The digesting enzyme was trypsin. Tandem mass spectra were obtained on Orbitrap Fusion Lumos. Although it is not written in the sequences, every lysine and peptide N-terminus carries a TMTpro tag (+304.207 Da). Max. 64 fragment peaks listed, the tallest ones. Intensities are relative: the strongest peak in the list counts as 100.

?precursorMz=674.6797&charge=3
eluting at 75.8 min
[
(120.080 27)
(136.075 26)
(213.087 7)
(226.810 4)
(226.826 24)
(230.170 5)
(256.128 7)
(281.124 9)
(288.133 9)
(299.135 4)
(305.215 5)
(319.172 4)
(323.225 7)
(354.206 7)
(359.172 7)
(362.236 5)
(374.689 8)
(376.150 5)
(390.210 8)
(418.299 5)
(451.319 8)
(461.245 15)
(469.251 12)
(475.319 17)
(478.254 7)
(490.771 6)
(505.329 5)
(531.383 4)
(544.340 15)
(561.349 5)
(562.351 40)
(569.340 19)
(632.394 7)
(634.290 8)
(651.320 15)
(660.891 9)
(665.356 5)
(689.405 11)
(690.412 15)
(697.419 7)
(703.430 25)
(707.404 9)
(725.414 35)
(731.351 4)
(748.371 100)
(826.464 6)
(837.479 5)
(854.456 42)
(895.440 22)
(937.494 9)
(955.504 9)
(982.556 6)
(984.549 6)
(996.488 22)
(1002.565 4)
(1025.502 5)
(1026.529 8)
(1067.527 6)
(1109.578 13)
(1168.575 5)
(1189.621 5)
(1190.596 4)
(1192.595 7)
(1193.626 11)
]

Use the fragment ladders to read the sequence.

The precursor m/z of 674.6797 at charge 3+ translates to a neutral mass of 2021.017 Da.

y series (read from the C-terminus; start 19.018, water plus a proton):
y(n) 319.172: +300.154 = a gap of unknown composition
y(n) 390.210: +71.038 = A
y(n) 461.245: +71.035 = A
y(n) 651.320: +190.075 = W(+3.99)
y(n) 748.371: +97.051 = P
y(n) 895.440: +147.069 = F
y(n) 996.488: +101.048 = T
y(n) 1067.527: +71.039 = A
y(n) 1168.575: +101.048 = T
Remaining mass between the last y ion and MH+: 853.45 = a gap of unknown composition

With a proton (1.007) as the starting point, the b ladder from the N-terminus reads:
b1 362.236: +361.229 = G with the terminal +304.21
b2 475.319: +113.083 = L/I
b3 562.351: +87.032 = S
b4 725.414: +163.063 = Y
b5 854.456: +129.042 = E
b6 955.504: +101.048 = T

Partial sequence: GLSYETATFPW[Trp->Kynurenin]AA<gap 300.154>. Each L may be isoleucine.

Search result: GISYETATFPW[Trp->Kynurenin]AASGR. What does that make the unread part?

Gap 300.154 -> SGR (300.155)
Its calculated mass is 2021.018 Da, and the precursor gives 2021.017.

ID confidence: 0.90
Peak identities:
ion	m/z
Imm-F	120.080
Imm-Y	136.075
internal-PW[Trp->Kynurenin]	288.133
tag ion	305.215
y3	319.172
internal-PW[Trp->Kynurenin]A	359.172
b1	362.236
y7^2+	374.689
y4	390.210
y5	461.245
b2	475.319
b3-H2O	544.340
b3	562.351
y6-NH3	634.290
y6	651.320
a4	697.419
b4-H2O	707.404
b4	725.414
y7-NH3	731.351
y7	748.371
a5	826.464
b5	854.456
y8	895.440
b6-H2O	937.494
b6	955.504
y9	996.488
y10	1067.527
b8-H2O	1109.578
y11	1168.575